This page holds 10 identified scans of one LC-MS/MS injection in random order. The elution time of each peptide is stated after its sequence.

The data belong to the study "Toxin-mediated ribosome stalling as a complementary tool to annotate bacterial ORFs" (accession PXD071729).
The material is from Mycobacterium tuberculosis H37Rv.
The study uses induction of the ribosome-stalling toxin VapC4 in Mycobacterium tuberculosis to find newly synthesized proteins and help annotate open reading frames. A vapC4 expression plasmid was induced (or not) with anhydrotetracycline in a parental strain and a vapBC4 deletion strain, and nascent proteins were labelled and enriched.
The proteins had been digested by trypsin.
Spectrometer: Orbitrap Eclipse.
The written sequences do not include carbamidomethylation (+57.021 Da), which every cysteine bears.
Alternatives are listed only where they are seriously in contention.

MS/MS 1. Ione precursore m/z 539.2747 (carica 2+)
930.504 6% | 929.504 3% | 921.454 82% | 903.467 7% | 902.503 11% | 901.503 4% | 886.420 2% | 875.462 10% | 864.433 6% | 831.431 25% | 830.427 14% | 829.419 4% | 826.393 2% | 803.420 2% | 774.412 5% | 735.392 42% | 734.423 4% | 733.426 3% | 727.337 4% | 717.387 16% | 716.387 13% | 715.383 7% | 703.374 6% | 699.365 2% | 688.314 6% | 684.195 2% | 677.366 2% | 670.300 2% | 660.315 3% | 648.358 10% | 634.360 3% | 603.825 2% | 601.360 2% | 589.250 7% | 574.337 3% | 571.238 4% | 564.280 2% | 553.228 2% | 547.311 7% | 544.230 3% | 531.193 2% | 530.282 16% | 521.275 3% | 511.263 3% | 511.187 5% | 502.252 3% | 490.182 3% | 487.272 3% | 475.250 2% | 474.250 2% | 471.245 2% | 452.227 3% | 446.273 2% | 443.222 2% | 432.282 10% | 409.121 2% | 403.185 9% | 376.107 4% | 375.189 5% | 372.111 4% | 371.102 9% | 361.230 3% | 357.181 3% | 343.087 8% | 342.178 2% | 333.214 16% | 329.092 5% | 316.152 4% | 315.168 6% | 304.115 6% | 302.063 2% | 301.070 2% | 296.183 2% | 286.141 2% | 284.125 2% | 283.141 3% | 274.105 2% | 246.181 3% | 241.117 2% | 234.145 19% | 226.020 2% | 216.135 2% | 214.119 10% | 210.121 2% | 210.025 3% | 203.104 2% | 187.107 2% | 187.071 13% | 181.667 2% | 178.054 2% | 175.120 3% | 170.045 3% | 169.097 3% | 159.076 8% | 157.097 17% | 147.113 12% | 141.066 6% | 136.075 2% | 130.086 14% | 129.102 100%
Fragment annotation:
- a2, 129.102
- y1-NH3, 130.086
- y1, 147.113
- b2, 157.097
- internal GE-CO, 159.076
- internal VS-H2O, 169.097
- internal GE, 187.071
- internal VS, 187.107
- b3, 214.119
- y2-H2O, 216.135
- y2, 234.145
- internal GES, 274.105
- internal VGE, 286.141
- internal STD, 304.115
- internal TDV, 316.152
- y3, 333.214
- internal STDV, 403.185
- y4, 432.282
- y9-H2O^2+, 452.227
- y10-NH3^2+, 502.252
- y5-NH3, 530.282
- y5, 547.311
- y6, 648.358
- y7, 735.392
- b9-H2O, 826.393
- y8, 864.433
- y9, 921.454
Match: GVGESTDVVSK 0.99
Eluted at 34.6 min

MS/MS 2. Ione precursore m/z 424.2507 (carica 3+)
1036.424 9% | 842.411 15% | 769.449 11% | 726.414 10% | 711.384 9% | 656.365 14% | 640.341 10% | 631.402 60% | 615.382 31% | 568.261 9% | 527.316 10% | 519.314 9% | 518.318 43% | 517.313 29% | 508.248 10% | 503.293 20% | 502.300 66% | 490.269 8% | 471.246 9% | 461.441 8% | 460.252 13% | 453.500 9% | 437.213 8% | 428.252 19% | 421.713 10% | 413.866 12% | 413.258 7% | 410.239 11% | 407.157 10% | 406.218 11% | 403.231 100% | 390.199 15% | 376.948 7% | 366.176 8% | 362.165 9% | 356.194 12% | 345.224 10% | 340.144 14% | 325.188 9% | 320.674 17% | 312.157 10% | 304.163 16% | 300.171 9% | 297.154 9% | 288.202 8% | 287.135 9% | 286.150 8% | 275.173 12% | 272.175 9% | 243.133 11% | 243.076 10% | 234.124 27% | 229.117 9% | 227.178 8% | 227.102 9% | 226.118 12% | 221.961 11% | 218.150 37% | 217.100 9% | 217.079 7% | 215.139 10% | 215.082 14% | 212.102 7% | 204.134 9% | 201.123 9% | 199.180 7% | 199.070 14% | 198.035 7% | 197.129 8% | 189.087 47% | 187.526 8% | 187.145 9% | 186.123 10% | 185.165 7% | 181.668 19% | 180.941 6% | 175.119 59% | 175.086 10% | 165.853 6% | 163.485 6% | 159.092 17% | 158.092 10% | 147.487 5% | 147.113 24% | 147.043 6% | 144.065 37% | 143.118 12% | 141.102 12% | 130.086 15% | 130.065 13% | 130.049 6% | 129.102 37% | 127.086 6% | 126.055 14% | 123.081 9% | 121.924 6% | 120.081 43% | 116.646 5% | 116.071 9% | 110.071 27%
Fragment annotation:
- b3-H2O^2+, 141.102
- y1-NH3, 158.092
- y1, 175.119
- b2, 186.123
- y2-H2O, 286.150
- y2-NH3, 287.135
- y2, 304.163
- y3, 403.231
- b4-H2O, 410.239
- b4, 428.252
- internal LEVE, 471.246
- y4, 502.300
- b5, 527.316
- y5, 615.382
- b6, 656.365
- y6-H2O, 726.414
- b7, 769.449
Match: GKLEVELVVER 0.99
Likely also present: NFGIMAHIDAGK (3+), giving y1 147.113, y2 204.134, y3 275.173, y4 390.199, y6 640.341, y7 711.384
Eluted at 72.5 min

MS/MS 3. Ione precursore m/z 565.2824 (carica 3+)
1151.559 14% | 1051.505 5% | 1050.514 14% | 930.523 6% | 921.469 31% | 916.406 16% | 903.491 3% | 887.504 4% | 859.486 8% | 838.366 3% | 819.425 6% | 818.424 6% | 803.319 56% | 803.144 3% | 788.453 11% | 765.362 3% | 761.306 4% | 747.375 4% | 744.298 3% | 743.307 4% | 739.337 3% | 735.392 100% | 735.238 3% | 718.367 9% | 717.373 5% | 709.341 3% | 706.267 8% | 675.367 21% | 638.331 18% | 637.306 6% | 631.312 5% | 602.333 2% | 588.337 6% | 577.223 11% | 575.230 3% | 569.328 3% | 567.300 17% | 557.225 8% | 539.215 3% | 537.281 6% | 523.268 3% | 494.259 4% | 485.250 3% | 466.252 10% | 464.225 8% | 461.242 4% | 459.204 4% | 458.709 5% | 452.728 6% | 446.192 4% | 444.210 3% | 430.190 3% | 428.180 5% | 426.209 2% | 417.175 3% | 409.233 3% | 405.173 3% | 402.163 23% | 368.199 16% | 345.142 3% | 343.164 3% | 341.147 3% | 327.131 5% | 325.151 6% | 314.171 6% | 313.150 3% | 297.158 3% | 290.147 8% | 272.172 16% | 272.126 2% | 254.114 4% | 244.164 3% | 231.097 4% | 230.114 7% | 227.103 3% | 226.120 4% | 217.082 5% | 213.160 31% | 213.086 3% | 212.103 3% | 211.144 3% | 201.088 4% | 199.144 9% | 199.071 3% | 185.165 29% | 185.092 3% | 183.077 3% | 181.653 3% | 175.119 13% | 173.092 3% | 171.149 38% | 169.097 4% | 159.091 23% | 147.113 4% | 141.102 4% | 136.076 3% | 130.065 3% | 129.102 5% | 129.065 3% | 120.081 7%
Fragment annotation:
- internal PA-CO, 141.102
- imm. W, 159.091
- internal PA, 169.097
- a2, 171.149
- internal AT, 173.092
- y1, 175.119
- internal DT-H2O, 199.071
- b2, 199.144
- internal TQ-H2O, 212.103
- internal TE-H2O, 213.086
- internal DT, 217.082
- internal TQ, 230.114
- internal TE, 231.097
- y2, 272.172
- b3, 314.171
- internal DTQ-H2O, 327.131
- internal DTQ, 345.142
- y7^2+, 368.199
- y3, 409.233
- internal TEW, 417.175
- internal VDTQ, 444.210
- internal DTQT, 446.192
- y8-NH3^2+, 452.728
- y8^2+, 461.242
- internal PATGH, 464.225
- y4, 466.252
- y5, 567.300
- y11-H2O^2+, 631.312
- y6, 638.331
- y7-H2O, 717.373
- y7-NH3, 718.367
- y7, 735.392
- y8, 921.469
- y9, 1050.514
- y10, 1151.559
Match: VVDTQTEWPATGHPR 0.99
Likely also present: EAAALSGDVAVK (2+), giving y1 147.113, b2 201.088, b3 272.126, b4 343.164, y6 588.337, y7 675.367, y8 788.453, y9 859.486, y10 930.523
Eluted at 51.9 min

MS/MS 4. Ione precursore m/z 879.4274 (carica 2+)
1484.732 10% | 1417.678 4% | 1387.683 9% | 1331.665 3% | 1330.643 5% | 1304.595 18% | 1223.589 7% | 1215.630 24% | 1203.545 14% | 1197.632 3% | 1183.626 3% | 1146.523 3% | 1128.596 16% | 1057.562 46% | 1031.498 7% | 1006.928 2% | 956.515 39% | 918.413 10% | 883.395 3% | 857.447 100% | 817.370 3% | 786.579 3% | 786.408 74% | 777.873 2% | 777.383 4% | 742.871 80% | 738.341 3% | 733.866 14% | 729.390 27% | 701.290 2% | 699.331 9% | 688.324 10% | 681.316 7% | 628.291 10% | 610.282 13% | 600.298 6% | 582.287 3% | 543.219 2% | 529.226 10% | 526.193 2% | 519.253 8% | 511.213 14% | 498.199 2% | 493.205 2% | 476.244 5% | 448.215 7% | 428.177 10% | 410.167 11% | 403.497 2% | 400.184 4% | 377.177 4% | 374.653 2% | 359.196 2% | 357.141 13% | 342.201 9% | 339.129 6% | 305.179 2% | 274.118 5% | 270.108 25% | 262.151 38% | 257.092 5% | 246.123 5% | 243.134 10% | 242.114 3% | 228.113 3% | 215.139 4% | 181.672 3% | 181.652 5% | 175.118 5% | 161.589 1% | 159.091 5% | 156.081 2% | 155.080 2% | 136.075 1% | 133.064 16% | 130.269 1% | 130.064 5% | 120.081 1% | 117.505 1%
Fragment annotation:
- internal PG, 155.080
- imm. W, 159.091
- y1, 175.118
- internal SPG, 242.114
- a2, 246.123
- y2, 262.151
- internal PGD, 270.108
- b2, 274.118
- internal SPGD, 357.141
- y3, 377.177
- internal PGDSA, 428.177
- y4, 448.215
- y5, 519.253
- internal PGDSAT, 529.226
- b5, 543.219
- b7, 701.290
- y7, 729.390
- y16-H2O^2+, 733.866
- y16^2+, 742.871
- y17-H2O^2+, 777.383
- y17-NH3^2+, 777.873
- y8, 786.408
- y9, 857.447
- b9-H2O, 883.395
- y10, 956.515
- y11, 1057.562
- y12, 1128.596
- y13, 1215.630
- y15, 1387.683
- y16, 1484.732
Match: WSPGDSATVAGPLAADSR 0.99
Likely also present: IEVITGDITEPDTAER (2+), giving b2 243.134, b3 342.201, y4 476.244, y6 688.324, y7 817.370, y8 918.413, y9 1031.498, y10 1146.523, y11 1203.545, y12 1304.595, y13 1417.678
Eluted at 75.3 min

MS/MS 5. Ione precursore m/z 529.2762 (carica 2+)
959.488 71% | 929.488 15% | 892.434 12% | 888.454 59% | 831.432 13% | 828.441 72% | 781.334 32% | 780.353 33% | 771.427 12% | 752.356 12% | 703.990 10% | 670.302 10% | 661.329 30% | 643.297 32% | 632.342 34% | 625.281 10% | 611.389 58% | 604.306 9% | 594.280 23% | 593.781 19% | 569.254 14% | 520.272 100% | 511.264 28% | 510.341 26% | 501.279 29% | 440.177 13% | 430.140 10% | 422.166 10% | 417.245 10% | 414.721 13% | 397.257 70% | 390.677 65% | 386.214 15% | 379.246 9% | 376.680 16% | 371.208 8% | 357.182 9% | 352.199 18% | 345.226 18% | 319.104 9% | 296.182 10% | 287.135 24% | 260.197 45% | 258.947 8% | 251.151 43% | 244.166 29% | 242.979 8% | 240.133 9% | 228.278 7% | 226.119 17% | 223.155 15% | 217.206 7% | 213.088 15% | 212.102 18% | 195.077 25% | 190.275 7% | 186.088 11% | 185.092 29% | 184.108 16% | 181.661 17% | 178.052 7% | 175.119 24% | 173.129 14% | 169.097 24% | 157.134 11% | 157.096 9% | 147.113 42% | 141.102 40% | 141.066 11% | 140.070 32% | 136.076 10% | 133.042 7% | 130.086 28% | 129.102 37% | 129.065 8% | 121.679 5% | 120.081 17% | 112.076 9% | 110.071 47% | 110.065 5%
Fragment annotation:
- imm. H, 110.071
- y1-H2O, 129.102
- y1-NH3, 130.086
- imm. C(cam), 133.042
- y1, 147.113
- b2-H2O, 212.102
- b2-NH3, 213.088
- internal IH-CO, 223.155
- internal IH, 251.151
- y2, 260.197
- b3, 287.135
- internal TIH, 352.199
- y3-H2O, 379.246
- y6^2+, 386.214
- b7-H2O^2+, 390.677
- y3, 397.257
- y7^2+, 414.721
- b4-NH3, 430.140
- y4, 510.341
- p-H2O^2+, 520.272
- y5, 611.389
- y6, 771.427
- b7-H2O, 780.353
- b7-NH3, 781.334
- y7, 828.441
- y8, 929.488
Match: QTGCTIHLK 0.99
Eluted at 35.5 min

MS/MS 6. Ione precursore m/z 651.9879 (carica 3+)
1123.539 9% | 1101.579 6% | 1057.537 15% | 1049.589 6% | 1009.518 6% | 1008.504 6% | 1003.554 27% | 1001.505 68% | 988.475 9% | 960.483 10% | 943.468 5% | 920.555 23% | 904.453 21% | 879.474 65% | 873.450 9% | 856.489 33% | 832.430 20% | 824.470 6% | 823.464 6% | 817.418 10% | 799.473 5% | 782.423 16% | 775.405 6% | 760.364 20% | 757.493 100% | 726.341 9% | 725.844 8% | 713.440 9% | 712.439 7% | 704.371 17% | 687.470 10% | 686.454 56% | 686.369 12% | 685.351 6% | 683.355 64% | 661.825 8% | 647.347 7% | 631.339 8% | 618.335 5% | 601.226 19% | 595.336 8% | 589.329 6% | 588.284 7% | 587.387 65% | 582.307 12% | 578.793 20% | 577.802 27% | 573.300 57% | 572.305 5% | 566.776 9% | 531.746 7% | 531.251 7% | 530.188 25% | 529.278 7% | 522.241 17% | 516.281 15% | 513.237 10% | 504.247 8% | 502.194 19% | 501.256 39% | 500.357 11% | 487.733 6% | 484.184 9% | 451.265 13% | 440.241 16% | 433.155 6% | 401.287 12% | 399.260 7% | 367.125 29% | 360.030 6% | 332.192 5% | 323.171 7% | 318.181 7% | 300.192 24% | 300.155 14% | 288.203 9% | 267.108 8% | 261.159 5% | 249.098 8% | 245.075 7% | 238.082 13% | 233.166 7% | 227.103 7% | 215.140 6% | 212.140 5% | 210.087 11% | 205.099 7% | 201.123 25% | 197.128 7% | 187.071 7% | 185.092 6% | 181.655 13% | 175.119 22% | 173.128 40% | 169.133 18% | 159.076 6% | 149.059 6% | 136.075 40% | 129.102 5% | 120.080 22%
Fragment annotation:
- imm. Y, 136.075
- a2, 173.128
- y1, 175.119
- b2, 201.123
- y2, 288.203
- b3, 300.192
- b4, 399.260
- internal SSEE, 433.155
- y7^2+, 440.241
- y3, 451.265
- y4, 582.307
- y5, 683.355
- y6, 782.423
- y7, 879.474
- y9, 1123.539
Match: SLVVSSEEDEPVTMYLR 0.99
Likely also present: GEIFGLLGPSGAGK (2+), giving b2 187.071, b3 300.155, y4 332.192, b5 504.247, y6 516.281, y7 573.300, y10 856.489, y11 1003.554
Eluted at 94.0 min

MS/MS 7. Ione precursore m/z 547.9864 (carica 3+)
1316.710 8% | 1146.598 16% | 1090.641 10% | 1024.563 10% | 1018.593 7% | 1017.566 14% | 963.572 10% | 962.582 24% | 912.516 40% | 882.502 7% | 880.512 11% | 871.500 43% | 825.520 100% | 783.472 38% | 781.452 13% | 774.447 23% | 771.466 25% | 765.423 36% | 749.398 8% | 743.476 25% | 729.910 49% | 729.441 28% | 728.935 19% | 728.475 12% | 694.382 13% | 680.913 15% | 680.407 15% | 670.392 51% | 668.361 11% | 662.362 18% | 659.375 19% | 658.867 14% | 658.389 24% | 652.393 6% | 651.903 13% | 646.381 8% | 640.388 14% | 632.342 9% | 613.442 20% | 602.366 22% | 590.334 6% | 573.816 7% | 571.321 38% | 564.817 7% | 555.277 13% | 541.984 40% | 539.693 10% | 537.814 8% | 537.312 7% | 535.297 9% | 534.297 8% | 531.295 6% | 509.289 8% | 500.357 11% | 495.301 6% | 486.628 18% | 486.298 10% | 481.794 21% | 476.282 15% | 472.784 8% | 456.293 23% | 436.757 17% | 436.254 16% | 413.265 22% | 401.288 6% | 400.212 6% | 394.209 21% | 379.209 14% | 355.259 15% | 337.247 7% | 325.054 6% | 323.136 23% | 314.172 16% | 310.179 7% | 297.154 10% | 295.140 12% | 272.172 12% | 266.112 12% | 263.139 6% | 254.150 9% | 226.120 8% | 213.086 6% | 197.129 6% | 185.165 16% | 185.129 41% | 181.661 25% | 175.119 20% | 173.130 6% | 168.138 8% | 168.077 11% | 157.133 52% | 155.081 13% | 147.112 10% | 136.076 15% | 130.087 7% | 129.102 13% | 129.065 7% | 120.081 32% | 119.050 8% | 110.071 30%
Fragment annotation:
- imm. H, 110.071
- b2-H2O, 168.077
- y1, 175.119
- internal PGV, 254.150
- b3-NH3, 266.112
- b4-NH3, 323.136
- internal LQH, 379.209
- b8-H2O^2+, 400.212
- y3, 401.288
- y7^2+, 413.265
- y8-H2O^2+, 472.784
- y8^2+, 481.794
- y13^3+, 486.298
- y4, 500.357
- y9-NH3^2+, 537.312
- y9-NH3^2+ M+1, 537.814
- p-H2O^3+, 541.984
- y10^2+, 602.366
- y5, 613.442
- y11^2+, 651.903
- b7-H2O, 662.362
- y12^2+, 680.407
- y12^2+ M+1, 680.913
- y6, 728.475
- y13^2+, 728.935
- y13^2+ M+1, 729.441
- y7, 825.520
- y8, 962.582
- y9, 1090.641
Match: QGPGVLQHPDLVILR 0.99
Likely also present: ALEIVDALPR (2+), giving b2 185.129, y2 272.172, b3 314.172, y4 456.293, y5 571.321, y6 670.392, y7 783.472, y8 912.516
Eluted at 90.5 min

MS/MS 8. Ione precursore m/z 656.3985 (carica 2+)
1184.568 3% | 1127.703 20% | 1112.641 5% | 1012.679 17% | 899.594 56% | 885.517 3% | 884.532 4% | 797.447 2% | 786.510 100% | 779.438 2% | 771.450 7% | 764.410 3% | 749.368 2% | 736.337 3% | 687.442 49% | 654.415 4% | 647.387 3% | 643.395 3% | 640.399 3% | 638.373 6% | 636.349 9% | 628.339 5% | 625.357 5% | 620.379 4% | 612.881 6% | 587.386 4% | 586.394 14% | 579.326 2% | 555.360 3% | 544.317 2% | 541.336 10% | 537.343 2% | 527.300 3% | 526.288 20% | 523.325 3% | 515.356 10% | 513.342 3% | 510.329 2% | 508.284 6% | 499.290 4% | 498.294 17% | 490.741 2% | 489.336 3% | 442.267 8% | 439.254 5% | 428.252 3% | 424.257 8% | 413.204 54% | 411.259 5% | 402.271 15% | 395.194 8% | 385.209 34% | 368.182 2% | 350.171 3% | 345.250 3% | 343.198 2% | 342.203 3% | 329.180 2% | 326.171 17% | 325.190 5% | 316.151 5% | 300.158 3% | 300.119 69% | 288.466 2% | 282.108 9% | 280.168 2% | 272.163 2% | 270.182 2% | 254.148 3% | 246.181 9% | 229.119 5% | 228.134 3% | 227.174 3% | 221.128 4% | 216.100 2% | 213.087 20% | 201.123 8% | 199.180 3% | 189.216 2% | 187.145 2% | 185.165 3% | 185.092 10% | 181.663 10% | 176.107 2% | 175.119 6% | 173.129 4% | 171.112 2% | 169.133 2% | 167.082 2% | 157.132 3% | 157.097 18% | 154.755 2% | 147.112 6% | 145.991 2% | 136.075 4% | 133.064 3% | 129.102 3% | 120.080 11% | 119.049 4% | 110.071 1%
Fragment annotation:
- y1-H2O, 129.102
- y1, 147.112
- a2, 157.097
- b2-H2O, 167.082
- internal LG, 171.112
- b2, 185.092
- internal LI-CO, 199.180
- internal PD, 213.087
- internal LI, 227.174
- internal DL, 229.119
- y2, 246.181
- internal VTA-H2O, 254.148
- internal LGV, 270.182
- internal VTA, 272.163
- b3-H2O, 282.108
- b3, 300.119
- internal PDL, 326.171
- internal DLI, 342.203
- internal TALG, 343.198
- y3, 345.250
- a4, 385.209
- b4-H2O, 395.194
- y4, 402.271
- b4, 413.204
- internal PDLI, 439.254
- a5, 498.294
- y5, 515.356
- b5, 526.288
- y6, 586.394
- y12^2+, 612.881
- b6, 625.357
- p-H2O^2+, 647.387
- y7, 687.442
- b8-H2O, 779.438
- y8, 786.510
- b8, 797.447
- y9, 899.594
- y10, 1012.679
- y11, 1127.703
Match: SPDLIVTALGVVK 0.99
Likely also present: SIDLINQLAGLR (2+), giving y1 175.119, b2 201.123, b3 316.151, y7 771.450, y8 884.532, y10 1112.641
Eluted at 104.1 min

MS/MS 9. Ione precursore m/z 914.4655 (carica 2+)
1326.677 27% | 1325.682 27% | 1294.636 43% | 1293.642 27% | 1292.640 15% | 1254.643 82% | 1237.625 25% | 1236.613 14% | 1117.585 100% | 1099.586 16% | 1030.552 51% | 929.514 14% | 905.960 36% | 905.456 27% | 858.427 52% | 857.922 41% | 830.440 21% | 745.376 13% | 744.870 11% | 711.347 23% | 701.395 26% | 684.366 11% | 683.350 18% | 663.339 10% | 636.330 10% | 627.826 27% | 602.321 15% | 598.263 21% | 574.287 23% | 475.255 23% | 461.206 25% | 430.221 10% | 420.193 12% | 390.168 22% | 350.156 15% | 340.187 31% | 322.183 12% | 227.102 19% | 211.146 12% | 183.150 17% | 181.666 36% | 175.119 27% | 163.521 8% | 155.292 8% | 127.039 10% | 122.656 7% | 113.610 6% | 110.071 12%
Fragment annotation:
- imm. H, 110.071
- y1, 175.119
- a2, 183.150
- b2, 211.146
- internal PE, 227.102
- b3, 340.187
- internal PEY, 390.168
- internal PEYA, 461.206
- b5, 574.287
- internal PEYAH, 598.263
- y5, 602.321
- y11^2+, 627.826
- y12^2+, 663.339
- a6, 683.350
- y6-NH3, 684.366
- y6, 701.395
- b6, 711.347
- y13^2+, 744.870
- y13^2+ M+1, 745.376
- y7, 830.440
- y15^2+, 857.922
- y15^2+ M+1, 858.427
- p-H2O^2+, 905.456
- p-NH3^2+, 905.960
- y8, 929.514
- y9, 1030.552
- y10-H2O, 1099.586
- y10, 1117.585
- y11-NH3, 1237.625
- y11, 1254.643
- y12, 1325.682
- y12 M+1, 1326.677
Match: LPEYAHSTVEVLNAER 0.99
Eluted at 71.8 min

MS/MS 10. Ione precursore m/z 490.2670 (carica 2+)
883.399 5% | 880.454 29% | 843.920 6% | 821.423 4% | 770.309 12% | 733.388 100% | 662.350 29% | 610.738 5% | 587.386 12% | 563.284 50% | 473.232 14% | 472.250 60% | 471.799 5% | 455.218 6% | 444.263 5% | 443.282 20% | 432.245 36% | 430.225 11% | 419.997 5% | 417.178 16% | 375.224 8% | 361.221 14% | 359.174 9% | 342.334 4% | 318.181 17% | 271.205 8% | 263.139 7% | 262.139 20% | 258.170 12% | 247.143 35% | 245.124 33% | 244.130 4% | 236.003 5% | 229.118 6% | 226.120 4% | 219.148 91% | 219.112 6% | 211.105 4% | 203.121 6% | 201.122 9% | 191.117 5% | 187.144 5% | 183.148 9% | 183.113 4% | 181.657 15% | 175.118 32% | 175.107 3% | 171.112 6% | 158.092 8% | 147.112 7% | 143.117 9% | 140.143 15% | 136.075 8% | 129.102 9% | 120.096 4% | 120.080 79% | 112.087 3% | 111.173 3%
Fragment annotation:
- imm. F, 120.080
- y1-H2O, 129.102
- internal AV-CO, 143.117
- y1, 147.112
- internal AV, 171.112
- internal FA-CO, 191.117
- internal LD-CO, 201.122
- internal FA, 219.112
- a2, 219.148
- internal LD, 229.118
- y2-H2O, 244.130
- b2, 247.143
- y2, 262.139
- b3, 318.181
- internal AVMG, 359.174
- y3, 375.224
- internal MGLD, 417.178
- y4, 432.245
- y5, 563.284
- y6, 662.350
- y7, 733.388
- y8, 880.454
Match: VFAVMGLDK 0.99
Eluted at 81.0 min